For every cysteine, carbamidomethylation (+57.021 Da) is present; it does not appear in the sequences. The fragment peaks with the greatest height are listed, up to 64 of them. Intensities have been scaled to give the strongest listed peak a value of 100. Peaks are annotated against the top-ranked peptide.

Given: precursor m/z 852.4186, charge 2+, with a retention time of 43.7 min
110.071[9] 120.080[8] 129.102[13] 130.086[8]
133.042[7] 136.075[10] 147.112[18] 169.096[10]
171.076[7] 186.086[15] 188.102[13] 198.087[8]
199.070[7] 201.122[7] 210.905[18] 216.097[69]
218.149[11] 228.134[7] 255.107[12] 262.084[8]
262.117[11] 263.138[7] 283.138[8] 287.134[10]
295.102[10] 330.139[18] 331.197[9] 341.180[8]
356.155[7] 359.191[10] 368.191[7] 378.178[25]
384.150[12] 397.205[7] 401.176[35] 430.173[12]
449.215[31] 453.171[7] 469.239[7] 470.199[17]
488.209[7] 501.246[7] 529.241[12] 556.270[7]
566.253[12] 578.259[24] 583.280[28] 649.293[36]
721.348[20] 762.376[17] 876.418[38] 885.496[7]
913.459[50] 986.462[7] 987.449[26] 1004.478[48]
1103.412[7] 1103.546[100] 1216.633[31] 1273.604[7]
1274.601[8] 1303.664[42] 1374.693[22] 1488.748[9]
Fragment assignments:
- y1, 147.112
- y2, 218.149
- y3, 378.178
- y4, 449.215
- y5, 578.259
- y6, 649.293
- y7, 762.376
- y8, 876.418
- y9, 1004.478
- y10, 1103.546
- y11, 1216.633
- y12, 1303.664
- y13, 1374.693
- y14, 1488.748
- b2, 216.097
- b3, 330.139
- b4, 401.176
- b5, 488.209
- y1-H2O, 129.102
- y1-NH3, 130.086
- y2-NH3, 201.122
- y9-H2O, 986.462
- y9-NH3, 987.449
- b2-H2O, 198.087
- b2-NH3, 199.070
- b4-NH3, 384.150
- b5-H2O, 470.199
- b6-H2O, 583.280
- a2, 188.102
- int(NA), 186.086
- int(VQ), 228.134
- int(TNA), 287.134
- imm(C(cam)), 133.042
Proposed peptides:
1. NTNASIVQNLAEACAK (confidence 0.99)
PTMs: only the fixed ones
Molecular formula: C69H118N22O26S
Mass error: -4.8 ppm
Matched intensity: 70%
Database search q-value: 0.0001
Specificity: one end was not made by the enzyme
Order not fixed by the main ion series: N1-T2

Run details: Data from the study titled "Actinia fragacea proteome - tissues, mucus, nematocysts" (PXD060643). The sample originates from Actinia fragacea. Proteins were cut into peptides with trypsin. MS instrument: Q Exactive HF | fragmentation: HCD.